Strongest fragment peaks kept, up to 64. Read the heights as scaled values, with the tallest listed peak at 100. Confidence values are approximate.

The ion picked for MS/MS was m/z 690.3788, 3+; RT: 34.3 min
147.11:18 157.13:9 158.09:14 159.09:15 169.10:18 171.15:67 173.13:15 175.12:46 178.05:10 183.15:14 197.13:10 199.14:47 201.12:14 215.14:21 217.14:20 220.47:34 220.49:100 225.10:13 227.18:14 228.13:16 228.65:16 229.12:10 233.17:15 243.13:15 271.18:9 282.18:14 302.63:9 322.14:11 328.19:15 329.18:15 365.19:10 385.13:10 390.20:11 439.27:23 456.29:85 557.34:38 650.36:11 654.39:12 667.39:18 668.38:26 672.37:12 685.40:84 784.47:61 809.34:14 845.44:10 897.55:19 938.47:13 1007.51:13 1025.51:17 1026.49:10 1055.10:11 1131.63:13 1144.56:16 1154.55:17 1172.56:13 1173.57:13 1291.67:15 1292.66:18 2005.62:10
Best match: VVELLSHC[+57.0215]SFLVQTPALR (confidence 99%)
Modifications: carbamidomethylation on C8
Elemental formula: C93H153N25O26S
Theoretical neutral mass: 2068.1139 Da
Mass error: +0.3 ppm
Intensity explained: 66%
Bonds covered: 11 of 17
Protein: Importin subunit alpha (PF3D7_0812400, Q8IAW0)
Measured neutral mass: 2068.115 Da
Residues the ladder does not order: L4-H7, P15-L17
Identified fragments:
y4: 456.29
y6: 685.40
a2: 171.15
y7: 784.47
b2: 199.14
y1: 175.12
y5: 557.34
y6-NH3: 668.38
y4-NH3: 439.27
int. EL-CO: 215.14
y8: 897.55
int. PA: 169.10
y6-H2O: 667.39
y11 isotope: 1292.66
b9: 1025.51
int. VQ: 228.13
y4++: 228.65
y11: 1291.67
b3: 328.19
int. LS-CO: 173.13
int. VQT: 329.18
int. EL: 243.13
y1-NH3: 158.09
int. PAL: 282.18
int. LL: 227.18
int. LS: 201.12
b10 isotope: 1173.57
b9-H2O: 1007.51
b10: 1172.56
int. SH: 225.10
b8: 938.47
int. VE: 229.12
y2-NH3: 271.18

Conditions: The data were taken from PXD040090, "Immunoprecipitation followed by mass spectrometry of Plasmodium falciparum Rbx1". The sample analysed here came from Plasmodium falciparum 3D7. Experimental condition: genotype: episomal PfRbx1-myc expression; treatment: Myc-Trap immunoprecipitation; extract: anti-Myc immunoprecipitate eluate. Proteolysis: trypsin. The fragmentation method was HCD, and the measurements were made on Q Exactive HF.